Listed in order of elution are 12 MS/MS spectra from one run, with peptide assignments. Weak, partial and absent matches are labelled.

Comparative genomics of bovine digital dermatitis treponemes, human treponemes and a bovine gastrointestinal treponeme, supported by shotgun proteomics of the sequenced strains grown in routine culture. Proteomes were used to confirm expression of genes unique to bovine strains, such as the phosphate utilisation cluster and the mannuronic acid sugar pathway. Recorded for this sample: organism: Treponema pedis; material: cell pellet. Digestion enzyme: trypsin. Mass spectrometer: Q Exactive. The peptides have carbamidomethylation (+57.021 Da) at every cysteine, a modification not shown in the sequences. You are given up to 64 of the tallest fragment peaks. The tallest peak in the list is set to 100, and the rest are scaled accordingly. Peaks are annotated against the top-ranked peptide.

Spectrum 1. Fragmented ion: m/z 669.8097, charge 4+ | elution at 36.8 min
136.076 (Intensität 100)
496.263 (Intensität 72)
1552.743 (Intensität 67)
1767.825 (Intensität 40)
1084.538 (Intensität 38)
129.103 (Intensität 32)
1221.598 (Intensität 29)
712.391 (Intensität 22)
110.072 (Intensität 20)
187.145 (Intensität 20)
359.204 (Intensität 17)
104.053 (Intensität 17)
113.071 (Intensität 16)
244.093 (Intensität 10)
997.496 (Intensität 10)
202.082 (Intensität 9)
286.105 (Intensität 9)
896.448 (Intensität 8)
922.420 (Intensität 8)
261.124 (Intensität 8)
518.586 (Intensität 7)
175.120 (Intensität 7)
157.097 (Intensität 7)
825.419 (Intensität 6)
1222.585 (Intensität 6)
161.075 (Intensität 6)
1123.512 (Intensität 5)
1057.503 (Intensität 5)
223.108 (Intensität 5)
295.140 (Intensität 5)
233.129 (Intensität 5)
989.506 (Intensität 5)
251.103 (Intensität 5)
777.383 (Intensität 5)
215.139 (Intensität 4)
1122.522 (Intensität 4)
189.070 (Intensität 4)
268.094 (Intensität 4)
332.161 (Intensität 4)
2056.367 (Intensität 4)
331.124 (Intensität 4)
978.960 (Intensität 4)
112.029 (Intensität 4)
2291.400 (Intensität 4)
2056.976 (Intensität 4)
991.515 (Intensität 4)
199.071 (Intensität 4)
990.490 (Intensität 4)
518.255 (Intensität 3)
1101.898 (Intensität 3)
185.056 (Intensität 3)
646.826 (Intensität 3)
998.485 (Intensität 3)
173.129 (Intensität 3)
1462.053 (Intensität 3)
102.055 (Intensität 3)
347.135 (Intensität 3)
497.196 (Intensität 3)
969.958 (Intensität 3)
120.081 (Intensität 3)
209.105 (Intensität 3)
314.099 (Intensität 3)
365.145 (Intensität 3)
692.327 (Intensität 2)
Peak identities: immonium Y (136.076); y4 (496.263); y14 (1552.743); y17 (1767.825); y10 (1084.538); a2 (129.103); y11 (1221.598); immonium H (110.072); internal IT-CO (187.145); y3 (359.204); immonium M (104.053); internal NE (244.093); y9 (997.496); internal SN (202.082); y8 (896.448); internal PY (261.124); y1 (175.120); b2 (157.097); y7 (825.419); internal GM-CO (161.075); internal YS-CO (223.108); internal PY-CO (233.129); internal YS (251.103); internal IT (215.139); internal GM (189.070); internal APY (332.161); internal SNE (331.124); y14^3+ (518.255); y12^2+ (646.826); immonium E (102.055); internal YSN-H2O (347.135); internal AH (209.105); internal YSN (365.145)
Candidate sequences:
1. GVYSNEAGMGSAPYAHSTAITDHPSR (prob. 0.90)
Measured neutral mass: 2675.210 Da

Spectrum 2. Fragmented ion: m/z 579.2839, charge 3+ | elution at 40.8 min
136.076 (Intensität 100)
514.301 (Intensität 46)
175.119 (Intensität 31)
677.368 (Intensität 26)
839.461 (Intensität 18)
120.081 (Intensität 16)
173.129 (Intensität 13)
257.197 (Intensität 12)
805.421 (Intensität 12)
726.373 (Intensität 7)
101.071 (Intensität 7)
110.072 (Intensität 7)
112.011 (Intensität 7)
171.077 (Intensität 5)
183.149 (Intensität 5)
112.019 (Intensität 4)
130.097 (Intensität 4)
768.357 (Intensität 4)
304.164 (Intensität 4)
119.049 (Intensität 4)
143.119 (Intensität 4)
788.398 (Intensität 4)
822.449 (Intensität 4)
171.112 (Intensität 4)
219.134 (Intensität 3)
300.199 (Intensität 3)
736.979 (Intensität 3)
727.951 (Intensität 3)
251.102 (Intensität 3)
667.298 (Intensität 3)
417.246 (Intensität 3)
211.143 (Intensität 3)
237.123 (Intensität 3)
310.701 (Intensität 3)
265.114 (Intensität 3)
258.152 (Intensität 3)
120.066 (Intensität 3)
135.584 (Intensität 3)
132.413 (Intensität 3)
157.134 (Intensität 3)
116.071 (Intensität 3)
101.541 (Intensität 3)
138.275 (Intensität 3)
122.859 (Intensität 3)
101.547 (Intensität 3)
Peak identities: immonium Y (136.076); y4 (514.301); y1 (175.119); y5 (677.368); y6 (805.421); immonium Q (101.071); internal PI-CO (183.149); b6 (768.357); y2 (304.164); y6-NH3 (788.398); y3 (417.246); internal PI (211.143)
Candidate sequences:
1. M(ox)KDLYTYQYPIER (prob. 0.99)
Measured neutral mass: 1734.830 Da

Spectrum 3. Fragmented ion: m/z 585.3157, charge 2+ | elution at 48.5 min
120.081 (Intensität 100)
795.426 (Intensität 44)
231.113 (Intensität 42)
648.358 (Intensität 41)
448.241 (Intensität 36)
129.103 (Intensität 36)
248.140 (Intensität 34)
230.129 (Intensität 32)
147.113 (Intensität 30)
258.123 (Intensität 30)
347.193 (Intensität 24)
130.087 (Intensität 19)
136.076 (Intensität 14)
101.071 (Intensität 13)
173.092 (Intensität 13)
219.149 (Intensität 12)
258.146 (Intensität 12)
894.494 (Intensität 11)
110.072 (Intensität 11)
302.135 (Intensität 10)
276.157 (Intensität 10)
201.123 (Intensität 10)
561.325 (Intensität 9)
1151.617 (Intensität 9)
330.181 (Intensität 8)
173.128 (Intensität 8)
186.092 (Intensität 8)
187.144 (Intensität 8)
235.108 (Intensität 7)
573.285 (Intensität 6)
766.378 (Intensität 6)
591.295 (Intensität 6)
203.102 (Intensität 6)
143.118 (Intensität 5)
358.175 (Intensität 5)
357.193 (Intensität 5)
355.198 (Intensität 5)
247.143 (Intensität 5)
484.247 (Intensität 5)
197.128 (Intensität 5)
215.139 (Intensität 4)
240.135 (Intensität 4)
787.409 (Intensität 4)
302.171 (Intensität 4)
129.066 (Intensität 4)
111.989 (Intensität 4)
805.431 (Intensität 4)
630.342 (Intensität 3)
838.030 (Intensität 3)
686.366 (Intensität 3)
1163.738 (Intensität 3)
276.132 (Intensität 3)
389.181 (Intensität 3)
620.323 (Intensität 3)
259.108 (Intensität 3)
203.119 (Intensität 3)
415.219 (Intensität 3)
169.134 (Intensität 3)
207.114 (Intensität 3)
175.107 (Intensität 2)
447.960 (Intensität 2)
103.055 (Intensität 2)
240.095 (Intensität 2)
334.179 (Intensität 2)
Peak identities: immonium F (120.081); y7 (795.426); y6 (648.358); y4 (448.241); y1-H2O (129.103); a2 (248.140); y1 (147.113); b2-H2O (258.123); y3 (347.193); y1-NH3 (130.087); a1 (101.071); internal TA (173.092); internal FV-CO (219.149); y2-H2O (258.146); y8 (894.494); internal TAE (302.135); y2 (276.157); internal SI (201.123); y5 (561.325); internal SI-CO (173.128); internal IT-CO (187.144); internal FS (235.108); b5-H2O (591.295); b3-NH3 (358.175); b3-H2O (357.193); internal FV (247.143); internal IT-H2O (197.128); internal IT (215.139); internal SIT (302.171); b7-H2O (805.431); y6-H2O (630.342); b2 (276.132); b2-NH3 (259.108); internal ITAE (415.219); internal FS-CO (207.114); internal VFS (334.179)
Candidate sequences:
1. QFVFSITAEK (prob. 0.99)
Measured neutral mass: 1168.617 Da

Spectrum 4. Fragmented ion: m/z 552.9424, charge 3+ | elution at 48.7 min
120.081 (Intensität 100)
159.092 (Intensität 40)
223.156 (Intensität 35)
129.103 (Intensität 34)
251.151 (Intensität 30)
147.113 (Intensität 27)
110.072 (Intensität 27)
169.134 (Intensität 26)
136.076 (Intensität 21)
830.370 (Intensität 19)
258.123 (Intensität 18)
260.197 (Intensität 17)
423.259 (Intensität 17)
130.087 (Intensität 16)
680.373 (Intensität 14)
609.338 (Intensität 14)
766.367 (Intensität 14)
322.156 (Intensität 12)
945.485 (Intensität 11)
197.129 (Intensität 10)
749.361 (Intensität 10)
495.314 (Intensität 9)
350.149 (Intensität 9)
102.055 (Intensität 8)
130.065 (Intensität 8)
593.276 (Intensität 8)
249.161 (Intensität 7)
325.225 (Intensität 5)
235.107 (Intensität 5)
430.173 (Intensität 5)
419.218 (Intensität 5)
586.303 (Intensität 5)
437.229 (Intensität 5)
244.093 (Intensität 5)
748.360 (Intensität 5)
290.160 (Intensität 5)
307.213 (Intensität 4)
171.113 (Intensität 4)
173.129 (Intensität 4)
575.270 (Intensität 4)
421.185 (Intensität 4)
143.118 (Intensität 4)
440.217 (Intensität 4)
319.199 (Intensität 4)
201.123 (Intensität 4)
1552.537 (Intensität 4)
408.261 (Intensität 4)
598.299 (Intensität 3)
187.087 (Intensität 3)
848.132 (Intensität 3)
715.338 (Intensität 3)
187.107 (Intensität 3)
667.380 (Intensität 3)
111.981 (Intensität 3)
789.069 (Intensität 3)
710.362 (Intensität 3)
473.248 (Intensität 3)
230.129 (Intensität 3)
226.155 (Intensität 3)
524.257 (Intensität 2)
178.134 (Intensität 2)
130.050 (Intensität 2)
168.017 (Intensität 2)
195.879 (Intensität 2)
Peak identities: immonium F (120.081); immonium W (159.092); y1-H2O (129.103); y1 (147.113); internal PV-CO (169.134); immonium Y (136.076); b8 (830.370); internal AW (258.123); y2 (260.197); y3 (423.259); y1-NH3 (130.087); y5 (680.373); y4 (609.338); b8-CH4SO (766.367); internal WY-CO (322.156); internal PV (197.129); internal WY (350.149); immonium E (102.055); y10^2+ (593.276); b3 (325.225); b6 (586.303); internal GGE (244.093); b3-H2O (307.213); internal AWY (421.185); b4-CH4SO (408.261); b7 (715.338); internal AW-CO (230.129); b2 (226.155)
Candidate sequences:
1. KPVM(ox)GGEDFAWYLK (prob. 0.99)
Measured neutral mass: 1655.805 Da

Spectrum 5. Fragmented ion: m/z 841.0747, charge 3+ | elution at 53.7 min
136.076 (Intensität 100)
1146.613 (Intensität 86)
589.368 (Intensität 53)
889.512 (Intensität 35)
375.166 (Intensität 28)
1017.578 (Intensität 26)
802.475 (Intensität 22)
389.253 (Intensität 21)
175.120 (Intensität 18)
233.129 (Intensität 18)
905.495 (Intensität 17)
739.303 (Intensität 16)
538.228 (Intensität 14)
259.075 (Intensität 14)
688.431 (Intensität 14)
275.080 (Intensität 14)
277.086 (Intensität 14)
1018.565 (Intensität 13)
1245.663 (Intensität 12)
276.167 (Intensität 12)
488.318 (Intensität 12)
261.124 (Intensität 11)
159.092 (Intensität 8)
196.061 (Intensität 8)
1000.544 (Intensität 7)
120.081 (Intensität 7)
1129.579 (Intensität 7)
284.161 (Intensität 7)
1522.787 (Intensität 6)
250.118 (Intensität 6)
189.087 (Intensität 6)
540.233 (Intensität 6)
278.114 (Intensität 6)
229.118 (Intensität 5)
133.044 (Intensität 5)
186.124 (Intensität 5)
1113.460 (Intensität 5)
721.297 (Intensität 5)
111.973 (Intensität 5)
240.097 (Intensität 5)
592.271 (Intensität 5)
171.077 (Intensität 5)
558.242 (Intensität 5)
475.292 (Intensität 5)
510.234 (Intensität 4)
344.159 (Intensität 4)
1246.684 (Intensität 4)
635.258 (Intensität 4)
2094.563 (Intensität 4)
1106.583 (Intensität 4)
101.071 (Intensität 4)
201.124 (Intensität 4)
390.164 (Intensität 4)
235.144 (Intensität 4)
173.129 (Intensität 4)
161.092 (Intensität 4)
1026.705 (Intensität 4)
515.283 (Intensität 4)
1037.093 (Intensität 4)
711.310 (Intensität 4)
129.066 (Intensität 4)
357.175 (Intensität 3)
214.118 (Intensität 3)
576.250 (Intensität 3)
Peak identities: immonium Y (136.076); y10 (1146.613); y5 (589.368); y8 (889.512); internal PYN (375.166); y9 (1017.578); y7 (802.475); y3 (389.253); y1 (175.120); internal YP-CO (233.129); b7 (739.303); internal YPYN (538.228); y6 (688.431); internal CGG (275.080); y11 (1245.663); y2 (276.167); y4 (488.318); internal YP (261.124); y9-NH3 (1000.544); y10-NH3 (1129.579); b3-H2O (284.161); y13 (1522.787); internal YN-CO (250.118); b2 (189.087); internal YN (278.114); internal VE (229.118); immonium C(cam) (133.044); y3-H2O^2+ (186.124); b10 (1113.460); b7-H2O (721.297); b2-H2O (171.077); b6-H2O (558.242); immonium Q (101.071); internal SL (201.124); internal SL-CO (173.129); a2 (161.092); a7 (711.310); internal VEQ (357.175); internal NV (214.118); b6 (576.250)
Candidate sequences:
1. TSLCGGYPYNYVEQSNVTVITR (prob. 0.99)
Measured neutral mass: 2520.202 Da

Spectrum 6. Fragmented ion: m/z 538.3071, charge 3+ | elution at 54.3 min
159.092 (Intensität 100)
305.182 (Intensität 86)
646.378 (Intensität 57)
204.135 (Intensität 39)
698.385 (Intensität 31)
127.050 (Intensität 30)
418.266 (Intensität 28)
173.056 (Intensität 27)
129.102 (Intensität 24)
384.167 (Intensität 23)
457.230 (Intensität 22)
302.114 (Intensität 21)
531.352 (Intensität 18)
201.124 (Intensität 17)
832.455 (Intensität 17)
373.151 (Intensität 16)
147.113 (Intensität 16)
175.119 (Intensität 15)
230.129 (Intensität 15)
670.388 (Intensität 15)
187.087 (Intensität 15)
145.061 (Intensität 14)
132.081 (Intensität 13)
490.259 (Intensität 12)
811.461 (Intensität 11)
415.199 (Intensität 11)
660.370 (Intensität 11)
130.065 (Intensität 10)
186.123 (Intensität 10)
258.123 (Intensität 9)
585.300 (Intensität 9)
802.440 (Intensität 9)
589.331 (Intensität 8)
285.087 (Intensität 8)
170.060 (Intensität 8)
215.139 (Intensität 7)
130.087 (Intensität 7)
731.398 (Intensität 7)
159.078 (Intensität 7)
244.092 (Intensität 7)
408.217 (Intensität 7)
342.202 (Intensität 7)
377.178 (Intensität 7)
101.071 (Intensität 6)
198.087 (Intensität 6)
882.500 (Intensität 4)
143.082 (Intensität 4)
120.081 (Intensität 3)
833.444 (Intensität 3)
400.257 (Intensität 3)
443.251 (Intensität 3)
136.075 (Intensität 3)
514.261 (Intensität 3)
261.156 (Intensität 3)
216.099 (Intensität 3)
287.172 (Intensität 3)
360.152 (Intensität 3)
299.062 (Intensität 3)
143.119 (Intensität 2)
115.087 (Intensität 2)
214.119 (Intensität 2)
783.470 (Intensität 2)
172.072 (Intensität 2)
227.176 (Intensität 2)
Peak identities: b6 (698.385); y1 (175.119); a6 (670.388); y4 (490.259); b7 (811.461); y6 (660.370); b5 (585.300); y8 (802.440); y5 (589.331); y7 (731.398); y3 (377.178); b8 (882.500); b4 (514.261); y3-NH3 (360.152); a7 (783.470)
Candidate sequences:
1. IRDEALIAAAVLSDR (prob. 0.90)
Measured neutral mass: 1611.899 Da
Another precursor seems to contribute: GDAWDIITGK, charge 2, m/z 538.28; its peaks: y1 (147.113); b2 (173.056); y2 (204.135); b3 (244.092); y3 (305.182); y4 (418.266); y5 (531.352); y6 (646.378); y7 (832.455)

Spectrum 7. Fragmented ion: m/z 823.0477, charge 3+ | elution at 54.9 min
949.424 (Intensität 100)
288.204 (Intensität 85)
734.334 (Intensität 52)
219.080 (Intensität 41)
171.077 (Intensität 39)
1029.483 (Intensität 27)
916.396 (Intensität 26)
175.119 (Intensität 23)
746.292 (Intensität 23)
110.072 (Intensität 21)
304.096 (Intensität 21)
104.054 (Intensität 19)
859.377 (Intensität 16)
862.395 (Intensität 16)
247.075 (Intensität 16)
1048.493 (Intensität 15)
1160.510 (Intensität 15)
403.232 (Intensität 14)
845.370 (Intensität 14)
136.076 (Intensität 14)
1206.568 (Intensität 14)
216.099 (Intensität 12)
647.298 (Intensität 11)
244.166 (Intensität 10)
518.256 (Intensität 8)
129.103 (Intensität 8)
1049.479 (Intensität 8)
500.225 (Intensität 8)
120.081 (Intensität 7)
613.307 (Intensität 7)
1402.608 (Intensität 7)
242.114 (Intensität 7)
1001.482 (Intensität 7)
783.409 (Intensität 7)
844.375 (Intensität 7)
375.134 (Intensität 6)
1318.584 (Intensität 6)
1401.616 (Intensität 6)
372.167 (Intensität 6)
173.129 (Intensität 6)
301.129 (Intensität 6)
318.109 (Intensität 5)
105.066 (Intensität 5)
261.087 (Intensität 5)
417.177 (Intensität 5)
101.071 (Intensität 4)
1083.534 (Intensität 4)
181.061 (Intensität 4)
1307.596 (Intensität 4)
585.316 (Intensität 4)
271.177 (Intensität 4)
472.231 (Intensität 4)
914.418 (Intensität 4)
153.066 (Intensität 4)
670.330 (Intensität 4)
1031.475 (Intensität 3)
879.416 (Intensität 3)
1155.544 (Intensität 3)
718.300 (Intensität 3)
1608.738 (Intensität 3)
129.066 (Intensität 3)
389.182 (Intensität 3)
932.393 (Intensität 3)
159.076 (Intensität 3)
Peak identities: y8 (949.424); y2 (288.204); y6 (734.334); a2 (219.080); b10 (1029.483); b9 (916.396); y1 (175.119); b7 (746.292); immonium H (110.072); b3 (304.096); immonium M (104.054); b8 (859.377); y7 (862.395); b2 (247.075); y9 (1048.493); b11 (1160.510); y3 (403.232); y7-NH3 (845.370); immonium Y (136.076); y11 (1206.568); internal SQ (216.099); y5 (647.298); y4 (518.256); b14-H2O iso1 (1402.608); a10 (1001.482); y7-H2O (844.375); b4 (375.134); b13 (1318.584); b14-H2O (1401.616); internal AYH (372.167); internal YH (301.129); immonium Q (101.071); y12 (1307.596); y2-NH3 (271.177); y9-NH3 (1031.475); a7 (718.300); y15 (1608.738); internal GA (129.066); y8-NH3 (932.393); internal TG (159.076)
Candidate sequences:
1. DMGAAYHIGIMTGTVSQSEDDLR (prob. 0.99)
Measured neutral mass: 2466.121 Da

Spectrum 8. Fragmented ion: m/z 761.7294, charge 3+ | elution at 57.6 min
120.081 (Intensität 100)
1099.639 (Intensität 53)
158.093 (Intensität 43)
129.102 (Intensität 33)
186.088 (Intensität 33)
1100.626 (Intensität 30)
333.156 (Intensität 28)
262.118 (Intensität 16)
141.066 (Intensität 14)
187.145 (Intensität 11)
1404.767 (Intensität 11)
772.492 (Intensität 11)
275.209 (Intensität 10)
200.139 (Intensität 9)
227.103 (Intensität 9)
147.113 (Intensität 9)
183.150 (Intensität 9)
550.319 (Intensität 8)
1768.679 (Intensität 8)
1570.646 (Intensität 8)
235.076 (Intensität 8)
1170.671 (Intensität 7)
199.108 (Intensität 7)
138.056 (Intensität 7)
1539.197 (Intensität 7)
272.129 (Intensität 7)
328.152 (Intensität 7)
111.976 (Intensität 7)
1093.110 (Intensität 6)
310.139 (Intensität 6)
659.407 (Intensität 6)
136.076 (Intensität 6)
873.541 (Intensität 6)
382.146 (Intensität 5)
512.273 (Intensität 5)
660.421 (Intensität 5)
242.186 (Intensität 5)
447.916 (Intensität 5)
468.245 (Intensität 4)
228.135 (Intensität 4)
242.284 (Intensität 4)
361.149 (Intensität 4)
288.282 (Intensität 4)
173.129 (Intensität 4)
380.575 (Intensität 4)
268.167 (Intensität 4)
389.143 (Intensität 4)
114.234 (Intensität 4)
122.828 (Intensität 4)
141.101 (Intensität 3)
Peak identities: immonium F (120.081); y10 (1099.639); a2 (158.093); y1-H2O (129.102); b2 (186.088); b3 (333.156); internal FN (262.118); y13 (1404.767); y7 (772.492); y2 (275.209); internal NI-CO (200.139); internal PE (227.103); y1 (147.113); y10^2+ (550.319); internal M(ox)S (235.076); y11 (1170.671); internal PE-CO (199.108); internal PET (328.152); internal PET-H2O (310.139); y6 (659.407); y8 (873.541); internal M(ox)SF (382.146); internal PETIA (512.273); internal IK (242.186); internal NI (228.135)
Candidate sequences:
1. NAFNITAM(ox)SFAPETIAAEIKK (prob. 0.99)
Measured neutral mass: 2282.166 Da

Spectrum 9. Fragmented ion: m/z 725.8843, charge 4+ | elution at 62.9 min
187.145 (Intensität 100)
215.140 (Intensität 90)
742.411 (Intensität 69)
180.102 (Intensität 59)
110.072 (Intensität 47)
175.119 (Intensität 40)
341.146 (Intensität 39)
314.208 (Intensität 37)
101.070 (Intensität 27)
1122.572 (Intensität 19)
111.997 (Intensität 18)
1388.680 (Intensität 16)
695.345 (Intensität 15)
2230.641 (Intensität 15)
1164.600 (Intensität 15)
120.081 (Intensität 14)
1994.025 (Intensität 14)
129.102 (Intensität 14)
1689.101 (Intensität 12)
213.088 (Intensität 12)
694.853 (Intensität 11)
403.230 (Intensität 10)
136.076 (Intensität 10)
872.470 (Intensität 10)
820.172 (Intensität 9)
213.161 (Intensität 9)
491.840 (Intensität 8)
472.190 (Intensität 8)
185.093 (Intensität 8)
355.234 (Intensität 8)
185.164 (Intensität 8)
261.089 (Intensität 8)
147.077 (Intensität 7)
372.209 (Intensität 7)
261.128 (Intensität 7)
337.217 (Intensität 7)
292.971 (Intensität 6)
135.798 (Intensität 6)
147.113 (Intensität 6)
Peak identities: a2 (187.145); b2 (215.140); y6 (742.411); immonium H (110.072); y1 (175.119); internal PDQ (341.146); b3 (314.208); immonium Q (101.070); y12 (1388.680); internal PD (213.088); y12^2+ (694.853); y3 (403.230); internal LV (213.161); internal MPDQ (472.190); internal PD-CO (185.093); internal ILQ (355.234); internal LV-CO (185.164); internal M(ox)I (261.128)
Candidate sequences:
1. TLVLMPDQM(ox)ILQIHESVGHPLEIDR (prob. 0.45)
2. TLVLM(ox)PDQMILQIHESVGHPLEIDR (prob. 0.45)
Measured neutral mass: 2899.508 Da

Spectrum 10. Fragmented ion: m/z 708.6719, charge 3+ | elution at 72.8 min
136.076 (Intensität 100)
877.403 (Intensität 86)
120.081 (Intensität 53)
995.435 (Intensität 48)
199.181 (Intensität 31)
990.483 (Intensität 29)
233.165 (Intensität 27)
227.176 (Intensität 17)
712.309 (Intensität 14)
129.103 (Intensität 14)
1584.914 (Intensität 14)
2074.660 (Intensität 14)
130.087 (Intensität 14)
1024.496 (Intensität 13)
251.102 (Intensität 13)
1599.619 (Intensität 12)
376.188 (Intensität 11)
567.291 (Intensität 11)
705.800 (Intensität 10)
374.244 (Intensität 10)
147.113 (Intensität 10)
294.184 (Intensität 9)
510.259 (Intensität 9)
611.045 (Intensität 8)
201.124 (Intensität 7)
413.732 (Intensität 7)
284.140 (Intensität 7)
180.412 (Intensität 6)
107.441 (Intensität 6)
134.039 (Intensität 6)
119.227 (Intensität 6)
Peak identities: immonium Y (136.076); immonium F (120.081); y8 (995.435); a2 (199.181); b2 (227.176); y6 (712.309); y1-H2O (129.103); y1-NH3 (130.087); b8-H2O (1024.496); internal YS (251.102); internal FID (376.188); b3 (374.244); y1 (147.113); y2 (294.184); y4 (510.259); internal PW (284.140)
Candidate sequences:
1. LLFIDYNYSPWDSSEFK (prob. 0.90)
Measured neutral mass: 2122.994 Da

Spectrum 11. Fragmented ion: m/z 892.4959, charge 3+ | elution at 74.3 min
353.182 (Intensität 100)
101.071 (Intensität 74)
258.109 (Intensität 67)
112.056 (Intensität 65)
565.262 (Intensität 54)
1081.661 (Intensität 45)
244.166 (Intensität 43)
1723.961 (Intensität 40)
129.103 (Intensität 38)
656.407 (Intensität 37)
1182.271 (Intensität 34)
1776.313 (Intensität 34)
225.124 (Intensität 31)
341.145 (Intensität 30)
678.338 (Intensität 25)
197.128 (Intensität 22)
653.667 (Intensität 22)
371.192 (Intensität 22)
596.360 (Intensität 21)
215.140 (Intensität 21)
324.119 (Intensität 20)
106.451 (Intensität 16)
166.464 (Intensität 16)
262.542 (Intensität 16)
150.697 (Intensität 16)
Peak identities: b3 (353.182); immonium Q (101.071); internal AEG (258.109); b5-H2O (565.262); y10 (1081.661); y2 (244.166); y1-H2O (129.103); y6 (656.407); b2 (225.124); b6-H2O (678.338); a2 (197.128); internal LQE (371.192)
Candidate sequences:
1. (pyro)-QLQETLAEGITGEQLNVLVGNIKPK (prob. 0.60)
2. anything else (prob. 0.40)
Measured neutral mass: 2674.466 Da

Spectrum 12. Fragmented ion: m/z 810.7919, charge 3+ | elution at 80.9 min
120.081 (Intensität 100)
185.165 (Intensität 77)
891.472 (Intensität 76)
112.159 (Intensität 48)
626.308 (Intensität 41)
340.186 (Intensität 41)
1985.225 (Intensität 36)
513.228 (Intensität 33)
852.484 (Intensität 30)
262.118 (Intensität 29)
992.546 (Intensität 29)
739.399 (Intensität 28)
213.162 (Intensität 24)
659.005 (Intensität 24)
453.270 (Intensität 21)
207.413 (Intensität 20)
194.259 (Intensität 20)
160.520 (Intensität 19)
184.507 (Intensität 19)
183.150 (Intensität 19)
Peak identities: immonium F (120.081); a2 (185.165); y7 (891.472); internal PLE (340.186); internal PTNAE (513.228); internal FN (262.118); y8 (992.546); b2 (213.162); internal PLEI (453.270)
Candidate sequences:
1. LVPTNAEILIFNLTPLEIEYK (prob. 0.60)
2. anything else (prob. 0.40)
Measured neutral mass: 2429.354 Da